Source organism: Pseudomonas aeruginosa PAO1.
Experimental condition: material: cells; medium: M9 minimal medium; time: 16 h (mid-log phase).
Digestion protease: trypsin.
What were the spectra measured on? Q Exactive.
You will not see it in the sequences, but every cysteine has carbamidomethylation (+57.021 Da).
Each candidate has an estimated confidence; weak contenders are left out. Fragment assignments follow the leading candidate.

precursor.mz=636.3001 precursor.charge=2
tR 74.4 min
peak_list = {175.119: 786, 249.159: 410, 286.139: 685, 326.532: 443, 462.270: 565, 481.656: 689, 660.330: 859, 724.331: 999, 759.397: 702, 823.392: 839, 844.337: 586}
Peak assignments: y1 175.119 | y4 462.270 | y6 724.331 | y7 823.392 | b3 286.139 | y6-CH4SO 660.330 | y7-CH4SO 759.397
Matches:
- GDLYVDM[+15.9949]TSVR [very strong, 99%]
Mods: oxidation on M7 | Formula: C53H86N14O20S | Calculated mass: 1270.5864 Da | Precursor mass error: -0.6 ppm | Organism: Pseudomonas aeruginosa | Order taken from the database: G1-L3, D6-M7, T8-V10